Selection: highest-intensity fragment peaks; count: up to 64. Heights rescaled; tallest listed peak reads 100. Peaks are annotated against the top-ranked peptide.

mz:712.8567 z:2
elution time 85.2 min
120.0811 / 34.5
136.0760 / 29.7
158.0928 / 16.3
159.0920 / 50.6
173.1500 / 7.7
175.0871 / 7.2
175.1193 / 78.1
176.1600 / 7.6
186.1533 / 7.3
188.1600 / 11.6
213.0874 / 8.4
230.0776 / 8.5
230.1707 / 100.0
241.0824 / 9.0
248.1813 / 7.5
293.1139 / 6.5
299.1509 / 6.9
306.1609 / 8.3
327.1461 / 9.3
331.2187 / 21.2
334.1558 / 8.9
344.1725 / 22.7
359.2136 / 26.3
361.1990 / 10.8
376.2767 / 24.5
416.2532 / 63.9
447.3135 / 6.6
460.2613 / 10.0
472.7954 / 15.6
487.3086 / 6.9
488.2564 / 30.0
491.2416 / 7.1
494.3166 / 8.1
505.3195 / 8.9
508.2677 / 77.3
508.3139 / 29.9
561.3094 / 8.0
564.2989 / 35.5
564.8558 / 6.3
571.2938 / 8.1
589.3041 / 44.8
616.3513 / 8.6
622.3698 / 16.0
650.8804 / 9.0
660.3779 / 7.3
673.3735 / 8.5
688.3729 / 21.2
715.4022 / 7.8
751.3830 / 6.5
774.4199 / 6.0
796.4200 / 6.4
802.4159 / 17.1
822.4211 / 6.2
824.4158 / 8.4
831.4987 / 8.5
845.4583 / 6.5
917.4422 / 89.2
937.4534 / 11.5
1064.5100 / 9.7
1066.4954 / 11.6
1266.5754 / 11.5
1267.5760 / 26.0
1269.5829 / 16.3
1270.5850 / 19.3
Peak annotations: immonium F at 120.0811 | y1-NH3 at 158.0928 | immonium W at 159.0920 | y1 at 175.1193 | int. ND at 230.0776 | tag ion at 230.1707 | int. FW-CO at 306.1609 | a1 at 331.2187 | int. FW at 334.1558 | y2-NH3 at 344.1725 | b1 at 359.2136 | y2 at 361.1990 | a2 at 460.2613 | b2 at 488.2564 | y3-NH3 at 491.2416 | y3 at 508.2677 | a3 at 561.3094 | b3-H2O at 571.2938 | b3 at 589.3041 | a4 at 660.3779 | b4 at 688.3729 | a5 at 774.4199 | b5 at 802.4159 | b6 at 917.4422 | y7 at 937.4534 | b7 at 1064.5100 | y8 at 1066.4954
Sequences that fit:
1. (+229.16)-EETVNDFWR (0.99)
Elemental formula: C61[13C]4H94N15[15N]O20
Calculated mass: 1423.6935 Da
Precursor mass error: +3.8 ppm
Backbone bonds with an ion: 8 of 8
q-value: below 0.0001
From protein: Receptor-type tyrosine-protein phosphatase alpha (Ptpra, P18052)
Protein positions: 345-353
Order not shown by the fragments: none

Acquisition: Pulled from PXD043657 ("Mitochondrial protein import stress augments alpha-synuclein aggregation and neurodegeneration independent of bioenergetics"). Source organism: Mus musculus. Conditions of this sample: material: spinal cord, Triton X-100 insoluble fraction; extract: 0.5% Triton X-100 insoluble fraction. Digested with trypsin. Run on Orbitrap Fusion Lumos.